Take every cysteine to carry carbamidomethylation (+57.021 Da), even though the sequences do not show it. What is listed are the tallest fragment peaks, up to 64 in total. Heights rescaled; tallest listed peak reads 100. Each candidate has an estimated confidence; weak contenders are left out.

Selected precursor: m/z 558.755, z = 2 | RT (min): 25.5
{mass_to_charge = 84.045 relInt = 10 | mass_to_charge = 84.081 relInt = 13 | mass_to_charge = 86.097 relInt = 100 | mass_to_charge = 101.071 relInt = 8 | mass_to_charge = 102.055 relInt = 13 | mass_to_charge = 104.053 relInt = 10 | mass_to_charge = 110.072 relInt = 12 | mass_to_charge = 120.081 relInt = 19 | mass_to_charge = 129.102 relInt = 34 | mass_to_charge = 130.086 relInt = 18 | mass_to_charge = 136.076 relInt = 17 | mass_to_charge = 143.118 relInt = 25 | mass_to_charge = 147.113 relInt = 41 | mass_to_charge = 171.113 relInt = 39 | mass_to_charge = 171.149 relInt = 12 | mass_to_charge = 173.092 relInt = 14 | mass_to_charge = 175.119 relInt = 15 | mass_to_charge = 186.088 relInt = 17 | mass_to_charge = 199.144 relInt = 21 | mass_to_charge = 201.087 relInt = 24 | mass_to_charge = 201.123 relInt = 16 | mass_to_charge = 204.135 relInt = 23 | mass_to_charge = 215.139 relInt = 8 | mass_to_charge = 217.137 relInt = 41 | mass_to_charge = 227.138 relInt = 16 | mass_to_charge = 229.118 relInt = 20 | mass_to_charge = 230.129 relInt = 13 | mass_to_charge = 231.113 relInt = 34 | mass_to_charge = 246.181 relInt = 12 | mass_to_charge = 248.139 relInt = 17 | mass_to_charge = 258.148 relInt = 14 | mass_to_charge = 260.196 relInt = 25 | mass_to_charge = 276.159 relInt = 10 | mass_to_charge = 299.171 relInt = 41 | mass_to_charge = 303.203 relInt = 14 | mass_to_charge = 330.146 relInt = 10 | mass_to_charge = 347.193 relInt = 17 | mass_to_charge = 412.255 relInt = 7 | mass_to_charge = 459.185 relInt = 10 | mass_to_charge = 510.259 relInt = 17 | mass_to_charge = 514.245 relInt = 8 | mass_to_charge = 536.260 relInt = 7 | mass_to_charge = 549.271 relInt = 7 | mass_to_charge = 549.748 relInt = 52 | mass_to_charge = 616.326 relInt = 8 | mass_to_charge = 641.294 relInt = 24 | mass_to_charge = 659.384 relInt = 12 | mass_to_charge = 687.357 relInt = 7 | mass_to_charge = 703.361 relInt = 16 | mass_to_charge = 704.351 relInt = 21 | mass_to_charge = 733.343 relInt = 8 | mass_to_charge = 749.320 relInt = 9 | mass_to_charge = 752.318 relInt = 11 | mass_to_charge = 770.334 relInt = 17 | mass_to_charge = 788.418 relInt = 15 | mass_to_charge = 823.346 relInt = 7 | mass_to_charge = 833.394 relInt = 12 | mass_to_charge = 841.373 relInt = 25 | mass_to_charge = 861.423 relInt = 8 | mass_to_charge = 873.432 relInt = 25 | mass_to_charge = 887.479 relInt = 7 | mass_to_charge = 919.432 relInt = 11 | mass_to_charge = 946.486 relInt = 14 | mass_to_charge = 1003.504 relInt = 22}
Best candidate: QFAEMYAEK [99%]
Monoisotopic mass: 1115.4957 Da
Share of listed intensity explained: 35%
Bond coverage: 7 of 8
From protein: Tr-type G domain-containing protein (PSYICH_LOCUS7220, A0A9P0CXX5)
Location: 230-238
Protein's organism: Psylliodes chrysocephalus
Measured neutral mass: 1115.495 Da
Fragment matches:
  147.11 y1 +K
  276.16 y2 +E
  347.19 y3 +A
  510.26 y4 +Y
  641.29 y5 +M
  770.33 y6 +E
  841.37 y7 +A
  129.10 y1-18
  130.09 y1-17
  258.15 y2-18
  330.15 b3-17
  459.19 b4-17
  752.32 b6-18
  823.35 b7-18
  101.07 a1
  248.14 a2
  549.75 precursor-18^2
  84.05 imm. E-18
  84.08 imm. K-17
  102.06 imm. E
  104.05 imm. M
  120.08 imm. F
  136.08 imm. Y

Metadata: The sample analysed here came from Psylliodes chrysocephalus. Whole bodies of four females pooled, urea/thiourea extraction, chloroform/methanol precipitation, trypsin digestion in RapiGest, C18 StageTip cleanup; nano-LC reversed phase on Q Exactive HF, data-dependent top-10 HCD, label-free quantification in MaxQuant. The sample was digested using trypsin. Fragmented using HCD.